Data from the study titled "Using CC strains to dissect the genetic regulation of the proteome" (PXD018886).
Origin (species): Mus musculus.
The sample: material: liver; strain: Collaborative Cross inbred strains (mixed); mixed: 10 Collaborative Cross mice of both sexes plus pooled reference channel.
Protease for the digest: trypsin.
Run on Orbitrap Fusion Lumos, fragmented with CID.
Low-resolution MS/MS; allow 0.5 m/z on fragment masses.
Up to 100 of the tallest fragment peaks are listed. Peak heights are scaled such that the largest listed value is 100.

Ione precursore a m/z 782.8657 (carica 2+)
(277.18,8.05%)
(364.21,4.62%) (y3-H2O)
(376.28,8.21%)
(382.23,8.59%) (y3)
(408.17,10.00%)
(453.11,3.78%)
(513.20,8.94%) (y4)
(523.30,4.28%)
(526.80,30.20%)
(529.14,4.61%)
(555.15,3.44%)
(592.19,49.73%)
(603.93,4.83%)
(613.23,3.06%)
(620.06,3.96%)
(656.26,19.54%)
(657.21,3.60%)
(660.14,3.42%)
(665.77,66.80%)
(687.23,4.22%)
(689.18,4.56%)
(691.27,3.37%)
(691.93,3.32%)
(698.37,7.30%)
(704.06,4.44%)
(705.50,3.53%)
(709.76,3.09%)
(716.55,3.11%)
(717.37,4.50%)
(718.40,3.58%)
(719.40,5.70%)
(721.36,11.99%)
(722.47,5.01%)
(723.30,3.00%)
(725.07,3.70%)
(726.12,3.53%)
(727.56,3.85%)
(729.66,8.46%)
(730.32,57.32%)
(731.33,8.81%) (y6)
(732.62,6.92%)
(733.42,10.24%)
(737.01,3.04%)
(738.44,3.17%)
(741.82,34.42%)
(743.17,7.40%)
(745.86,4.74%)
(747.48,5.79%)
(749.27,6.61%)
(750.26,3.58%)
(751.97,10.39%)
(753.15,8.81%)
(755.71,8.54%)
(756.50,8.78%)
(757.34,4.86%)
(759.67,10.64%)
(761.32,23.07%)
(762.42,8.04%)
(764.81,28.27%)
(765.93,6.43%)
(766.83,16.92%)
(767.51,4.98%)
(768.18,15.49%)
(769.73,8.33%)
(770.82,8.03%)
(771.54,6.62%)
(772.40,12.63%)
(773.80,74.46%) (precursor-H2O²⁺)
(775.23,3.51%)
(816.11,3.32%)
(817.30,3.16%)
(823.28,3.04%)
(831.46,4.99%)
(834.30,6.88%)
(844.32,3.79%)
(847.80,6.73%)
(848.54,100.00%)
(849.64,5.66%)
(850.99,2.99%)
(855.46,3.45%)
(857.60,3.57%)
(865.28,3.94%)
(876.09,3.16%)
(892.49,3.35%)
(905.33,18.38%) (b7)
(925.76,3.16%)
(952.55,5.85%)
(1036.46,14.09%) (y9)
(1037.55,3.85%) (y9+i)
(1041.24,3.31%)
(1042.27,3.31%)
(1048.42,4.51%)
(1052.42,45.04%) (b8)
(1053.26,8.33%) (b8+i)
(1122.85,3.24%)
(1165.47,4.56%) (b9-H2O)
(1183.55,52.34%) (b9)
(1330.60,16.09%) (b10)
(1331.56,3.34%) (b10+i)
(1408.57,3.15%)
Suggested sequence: (+229.16)-IADGTM(+15.99)AFMFES (firm, 99%)
Formula: C66[13C]4H106N13[15N]O22S2
Monoisotopic mass: 1563.7152 Da
Mass error: +1.0 ppm
Share of listed intensity explained: 24%
Source protein: Homogentisate 1,2-dioxygenase (Hgd, O09173)
Organism: Mus musculus
Cleavage: one end was not made by the enzyme
Residues whose order the peaks leave open: I1-D3, G4-M6, E11-S12